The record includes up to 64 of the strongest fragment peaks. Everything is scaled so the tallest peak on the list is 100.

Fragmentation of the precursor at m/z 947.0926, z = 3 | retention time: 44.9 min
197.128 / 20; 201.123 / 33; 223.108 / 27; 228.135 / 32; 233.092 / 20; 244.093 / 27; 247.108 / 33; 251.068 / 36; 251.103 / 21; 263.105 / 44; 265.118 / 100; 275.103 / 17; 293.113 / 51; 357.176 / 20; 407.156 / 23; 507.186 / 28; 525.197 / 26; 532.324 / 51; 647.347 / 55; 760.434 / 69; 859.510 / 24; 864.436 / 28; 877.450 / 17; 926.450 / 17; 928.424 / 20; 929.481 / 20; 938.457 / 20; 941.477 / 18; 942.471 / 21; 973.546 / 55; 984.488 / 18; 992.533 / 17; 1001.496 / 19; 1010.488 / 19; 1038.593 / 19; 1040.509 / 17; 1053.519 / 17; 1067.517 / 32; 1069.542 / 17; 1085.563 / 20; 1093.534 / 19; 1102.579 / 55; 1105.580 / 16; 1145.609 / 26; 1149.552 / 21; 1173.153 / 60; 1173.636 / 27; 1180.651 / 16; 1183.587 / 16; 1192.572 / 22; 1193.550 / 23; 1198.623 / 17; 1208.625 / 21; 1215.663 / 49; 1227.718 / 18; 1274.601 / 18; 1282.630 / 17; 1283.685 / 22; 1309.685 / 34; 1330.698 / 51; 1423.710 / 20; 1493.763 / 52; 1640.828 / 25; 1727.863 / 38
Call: EYYSYNEYSFYDLENVIDATGKR
Est. probability: 99%
Mods: none; Mass error: -3.6 ppm; Cleavages seen: 15 of 22; Protein match: Uncharacterized protein (pdam_00000728, A0A3M6TVG1); Residues: 65-87; Precursor neutral mass: 2838.256 Da; Order not fixed by the main ion series: E1-Y2, S4-Y5, E7-Y8, A19-R23
Fragment ions:
y5 532.324
y6 647.347
y7 760.434
y8 859.510
y9 973.546
y10 1102.579
y11 1215.663
y12 1330.698
y13 1493.763
y14 1640.828
y15 1727.863
y15²⁺ 864.436
y17²⁺ 1010.488
y18²⁺ 1067.517
y20²⁺ 1192.572
b2 293.113
y10-NH3 1085.563
y17-H2O²⁺ 1001.496
b2-H2O 275.103
b4-H2O 525.197
a2 265.118
YS-CO internal 223.108
YS-H2O internal 233.092
NE internal 244.093
YS internal 251.103
LEN internal 357.176
YNE internal 407.156

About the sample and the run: This one is from Pocillopora acuta. Experimental condition: material: whole larvae (pool of 10); time: planula larva. The digest was prepared with trypsin. How were the spectra acquired? On Q Exactive HF, using HCD.